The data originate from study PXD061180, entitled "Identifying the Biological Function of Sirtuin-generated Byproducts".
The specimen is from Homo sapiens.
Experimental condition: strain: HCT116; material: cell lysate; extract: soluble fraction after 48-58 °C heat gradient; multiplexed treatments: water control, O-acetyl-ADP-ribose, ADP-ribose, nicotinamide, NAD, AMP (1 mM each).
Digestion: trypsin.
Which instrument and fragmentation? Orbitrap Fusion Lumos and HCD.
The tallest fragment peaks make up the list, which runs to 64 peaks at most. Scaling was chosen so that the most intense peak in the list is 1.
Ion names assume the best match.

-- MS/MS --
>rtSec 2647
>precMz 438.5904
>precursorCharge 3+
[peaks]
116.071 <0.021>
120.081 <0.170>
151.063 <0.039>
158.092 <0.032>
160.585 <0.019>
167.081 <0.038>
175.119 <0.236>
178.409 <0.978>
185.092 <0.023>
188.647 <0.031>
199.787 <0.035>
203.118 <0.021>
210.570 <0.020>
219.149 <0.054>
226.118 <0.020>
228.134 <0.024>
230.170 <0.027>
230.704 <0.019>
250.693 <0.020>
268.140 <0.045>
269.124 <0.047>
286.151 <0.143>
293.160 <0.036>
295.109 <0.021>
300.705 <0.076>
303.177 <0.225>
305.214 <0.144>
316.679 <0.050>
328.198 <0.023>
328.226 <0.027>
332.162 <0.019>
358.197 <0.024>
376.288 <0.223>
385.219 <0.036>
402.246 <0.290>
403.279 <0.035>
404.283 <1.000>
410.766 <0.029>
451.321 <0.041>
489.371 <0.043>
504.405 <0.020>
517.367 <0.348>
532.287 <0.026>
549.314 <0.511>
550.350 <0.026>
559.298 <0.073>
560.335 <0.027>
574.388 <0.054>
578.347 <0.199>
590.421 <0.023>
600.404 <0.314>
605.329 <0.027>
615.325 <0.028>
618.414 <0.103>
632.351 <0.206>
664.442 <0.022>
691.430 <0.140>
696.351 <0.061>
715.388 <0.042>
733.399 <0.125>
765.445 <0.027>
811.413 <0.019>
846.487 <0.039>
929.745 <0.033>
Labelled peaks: y1 at 175.119 | y2 at 303.177 | y3 at 402.246 | y4 at 549.314 | y5 at 696.351 | b1 at 404.283 | b2 at 517.367 | b3 at 618.414 | b4 at 765.445 | y1-17 at 158.092 | y2-17 at 286.151 | y3-17 at 385.219 | y4-17 at 532.287 | y5-64 at 632.351 | y6-64 at 733.399 | y7-64 at 846.487 | b3-18 at 600.404 | a1 at 376.288 | a2 at 489.371 | a3 at 590.421 | internal-VQ at 228.134 | internal-M(+15.99)F at 295.109 | immonium F at 120.081 | cleaved tag at 305.214
Putative peptide: (+304.21)-VITM(+15.99)FVQR
Reliability: secure, 99%
PTMs: a TMTpro tag on the N-terminus and oxidation on M4 | Formula: C53[13C]7H101N13[15N]2O15S | Share of listed intensity explained: 63% | Bond coverage: 7 of 7 | Species: Homo sapiens | Stretches of unproven order: none